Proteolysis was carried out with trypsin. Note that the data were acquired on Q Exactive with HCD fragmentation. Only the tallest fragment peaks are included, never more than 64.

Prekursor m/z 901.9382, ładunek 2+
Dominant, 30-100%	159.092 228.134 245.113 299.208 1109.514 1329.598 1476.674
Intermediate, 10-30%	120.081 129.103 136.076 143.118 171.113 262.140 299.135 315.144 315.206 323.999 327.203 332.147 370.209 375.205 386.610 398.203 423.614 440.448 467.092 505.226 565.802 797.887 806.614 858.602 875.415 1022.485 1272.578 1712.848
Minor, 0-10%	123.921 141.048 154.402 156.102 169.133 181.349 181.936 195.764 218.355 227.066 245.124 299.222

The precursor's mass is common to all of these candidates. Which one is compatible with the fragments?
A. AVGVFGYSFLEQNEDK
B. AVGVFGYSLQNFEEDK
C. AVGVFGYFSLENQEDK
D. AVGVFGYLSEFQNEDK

Which one? A, AVGVFGYSFLEQNEDK. Compare the matched b and y ions: 11 for A, 9 for B, 9 for C and 9 for D.

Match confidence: 0.99
Fragment ions:
y2	262.140
y4	505.226
y7	875.415
y8	1022.485
y9	1109.514
y10	1272.578
y11	1329.598
y12	1476.674
b2	171.113
b3	228.134
b4	327.203
y1-H2O	129.103
y2-NH3	245.113
a2	143.118
a4	299.208
imm(F)	120.081
imm(Y)	136.076